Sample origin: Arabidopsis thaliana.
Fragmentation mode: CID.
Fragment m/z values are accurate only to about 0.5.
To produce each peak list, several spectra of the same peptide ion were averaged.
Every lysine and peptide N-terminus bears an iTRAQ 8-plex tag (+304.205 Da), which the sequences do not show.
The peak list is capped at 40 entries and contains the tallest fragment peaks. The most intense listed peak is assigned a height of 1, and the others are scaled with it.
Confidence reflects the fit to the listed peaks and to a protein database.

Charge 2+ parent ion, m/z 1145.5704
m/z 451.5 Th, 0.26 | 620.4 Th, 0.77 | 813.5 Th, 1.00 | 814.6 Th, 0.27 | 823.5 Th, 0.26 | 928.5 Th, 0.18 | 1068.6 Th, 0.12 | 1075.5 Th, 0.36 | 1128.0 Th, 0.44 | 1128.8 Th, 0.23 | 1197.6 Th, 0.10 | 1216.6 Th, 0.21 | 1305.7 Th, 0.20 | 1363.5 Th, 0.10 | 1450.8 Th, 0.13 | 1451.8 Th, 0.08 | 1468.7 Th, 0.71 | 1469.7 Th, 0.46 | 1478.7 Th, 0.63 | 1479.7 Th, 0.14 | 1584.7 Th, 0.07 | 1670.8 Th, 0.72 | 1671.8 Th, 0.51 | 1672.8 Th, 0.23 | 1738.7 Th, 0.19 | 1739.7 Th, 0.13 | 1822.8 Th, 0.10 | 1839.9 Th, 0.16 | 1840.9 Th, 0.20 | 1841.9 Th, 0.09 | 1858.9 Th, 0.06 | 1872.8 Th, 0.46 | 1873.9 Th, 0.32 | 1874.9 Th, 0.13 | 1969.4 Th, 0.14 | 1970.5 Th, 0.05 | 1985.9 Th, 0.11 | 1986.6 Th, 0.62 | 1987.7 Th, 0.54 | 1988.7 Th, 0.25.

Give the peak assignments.
y1+ 451.5
b3+ 620.4
y4+ 813.5
y4+ iso1 814.6
y5+ 928.5
b7-H2O+ 1068.6
y6+ 1075.5
b8-H2O+ 1197.6
y8+ 1305.7
y9-H2O+ 1450.8
y9-H2O+ iso1 1451.8
y9+ 1468.7
y9+ iso1 1469.7
y11+ 1670.8
y11+ iso1 1671.8
b12+ 1738.7
b12+ iso1 1739.7
b13-NH3+ 1822.8
b13+ 1839.9
b13+ iso1 1840.9
y13+ 1872.8
y13+ iso1 1873.9

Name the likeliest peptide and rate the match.
ISDSDYTEFDNFTK
ID confidence: 0.99